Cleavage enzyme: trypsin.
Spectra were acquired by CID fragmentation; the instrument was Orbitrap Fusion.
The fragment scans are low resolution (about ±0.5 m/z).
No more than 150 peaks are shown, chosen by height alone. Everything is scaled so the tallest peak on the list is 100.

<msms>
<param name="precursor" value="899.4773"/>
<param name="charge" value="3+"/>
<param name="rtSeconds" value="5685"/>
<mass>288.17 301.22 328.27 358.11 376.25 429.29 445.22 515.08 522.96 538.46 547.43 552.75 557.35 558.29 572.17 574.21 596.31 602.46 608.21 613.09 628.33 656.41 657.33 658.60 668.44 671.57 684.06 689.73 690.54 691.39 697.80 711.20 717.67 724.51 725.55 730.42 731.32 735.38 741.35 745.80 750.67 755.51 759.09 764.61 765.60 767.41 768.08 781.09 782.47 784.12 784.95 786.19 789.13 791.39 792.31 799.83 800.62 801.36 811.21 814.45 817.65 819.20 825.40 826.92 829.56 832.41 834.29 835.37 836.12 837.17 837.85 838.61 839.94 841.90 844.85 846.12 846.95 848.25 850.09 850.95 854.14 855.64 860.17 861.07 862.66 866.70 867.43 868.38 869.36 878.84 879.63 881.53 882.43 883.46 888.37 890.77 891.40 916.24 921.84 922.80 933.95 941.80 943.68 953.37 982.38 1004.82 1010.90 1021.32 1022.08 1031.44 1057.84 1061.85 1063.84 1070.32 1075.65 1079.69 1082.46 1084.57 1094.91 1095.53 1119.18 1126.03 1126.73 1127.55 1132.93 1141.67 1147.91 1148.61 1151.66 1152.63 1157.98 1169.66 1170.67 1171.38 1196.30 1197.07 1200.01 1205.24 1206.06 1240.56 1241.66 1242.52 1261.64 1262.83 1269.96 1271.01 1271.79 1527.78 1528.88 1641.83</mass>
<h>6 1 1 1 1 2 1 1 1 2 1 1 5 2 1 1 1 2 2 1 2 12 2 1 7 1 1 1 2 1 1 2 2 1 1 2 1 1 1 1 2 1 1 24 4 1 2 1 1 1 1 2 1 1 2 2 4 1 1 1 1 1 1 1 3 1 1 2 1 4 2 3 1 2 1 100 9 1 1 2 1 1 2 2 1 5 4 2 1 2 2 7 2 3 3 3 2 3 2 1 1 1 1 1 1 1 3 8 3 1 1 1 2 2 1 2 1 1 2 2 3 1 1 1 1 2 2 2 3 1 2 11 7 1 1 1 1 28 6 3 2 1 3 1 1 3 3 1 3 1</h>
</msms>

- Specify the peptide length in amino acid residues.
  It contains 20 residues.

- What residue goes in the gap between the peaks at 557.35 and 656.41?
  Peak-to-peak difference 99.06; matches valine (V), residue mass 99.07.

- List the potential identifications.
  [TMT6plex]-QAQVPISSEPPEEGEK[TMT6plex]EDLR
Reliability: very high

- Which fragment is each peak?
  288.17	y(2)
764.61	y(11)++
916.24	y(14)++
1021.32	y(16)++
557.35	b(3)
656.41	b(4)
866.70	b(6)
1169.66	b(9)
1147.91	b(17)++
1205.24	b(18)++
1261.64	b(19)++
1151.66	b(9)-H2O
838.61	a(6)
558.29	b(3) 13C
657.33	b(4) 13C
1152.63	b(9)-H2O 13C
1170.67	b(9) 13C

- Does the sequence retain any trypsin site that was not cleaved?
  Yes, 1: after K16.

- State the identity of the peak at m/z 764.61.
  At m/z 764.61: y(11)++, corresponding to the last 11 residues (PPEEGEKEDLR), charge 2+.